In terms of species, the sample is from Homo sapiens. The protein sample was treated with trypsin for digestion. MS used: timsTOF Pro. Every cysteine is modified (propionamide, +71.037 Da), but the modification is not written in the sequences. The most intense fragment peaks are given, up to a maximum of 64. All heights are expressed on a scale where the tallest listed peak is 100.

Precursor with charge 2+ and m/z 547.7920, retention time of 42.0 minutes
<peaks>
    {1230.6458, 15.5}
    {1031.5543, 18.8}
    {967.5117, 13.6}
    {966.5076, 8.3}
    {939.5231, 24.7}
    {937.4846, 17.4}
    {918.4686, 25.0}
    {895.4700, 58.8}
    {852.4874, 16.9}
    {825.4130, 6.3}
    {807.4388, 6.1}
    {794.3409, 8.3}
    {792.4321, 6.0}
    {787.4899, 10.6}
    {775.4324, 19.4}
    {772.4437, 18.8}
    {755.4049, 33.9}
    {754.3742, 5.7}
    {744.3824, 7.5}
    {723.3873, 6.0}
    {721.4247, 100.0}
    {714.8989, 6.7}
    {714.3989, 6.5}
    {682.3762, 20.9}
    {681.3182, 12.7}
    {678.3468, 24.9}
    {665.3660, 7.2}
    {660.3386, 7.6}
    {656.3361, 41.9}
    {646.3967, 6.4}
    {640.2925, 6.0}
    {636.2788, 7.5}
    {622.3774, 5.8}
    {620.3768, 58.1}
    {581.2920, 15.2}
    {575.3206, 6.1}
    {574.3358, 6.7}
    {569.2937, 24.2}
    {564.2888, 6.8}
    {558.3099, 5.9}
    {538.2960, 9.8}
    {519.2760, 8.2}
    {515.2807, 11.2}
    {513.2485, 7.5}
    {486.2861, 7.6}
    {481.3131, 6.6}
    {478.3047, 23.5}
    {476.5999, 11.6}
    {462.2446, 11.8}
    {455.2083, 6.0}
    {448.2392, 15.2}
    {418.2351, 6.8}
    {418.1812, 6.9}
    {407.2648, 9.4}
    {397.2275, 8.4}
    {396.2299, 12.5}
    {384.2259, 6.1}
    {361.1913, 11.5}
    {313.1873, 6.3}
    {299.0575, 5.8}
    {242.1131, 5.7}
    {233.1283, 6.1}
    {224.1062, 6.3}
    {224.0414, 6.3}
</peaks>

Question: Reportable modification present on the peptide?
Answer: No, none.

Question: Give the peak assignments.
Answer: y3 +FLK 407.2648, y4 +A 478.3047, y6 +AA 620.3768, y7 +T 721.4247, y8 +C 895.4700, y8++ 448.2392, y9 +A 966.5076

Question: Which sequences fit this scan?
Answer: AGACTAAAFLK
P(correct): 99%

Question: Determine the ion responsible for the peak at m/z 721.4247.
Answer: The ion at m/z 721.4247 is y7, corresponding to the last 7 residues (TAAAFLK), charge 1+.

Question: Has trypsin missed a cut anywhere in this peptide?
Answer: No.

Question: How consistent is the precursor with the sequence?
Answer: The calculated m/z is 547.7868, so the error is +9.5 ppm.

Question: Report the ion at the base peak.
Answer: m/z 721.4247 = y7; the last 7 residues (TAAAFLK), charge 1+.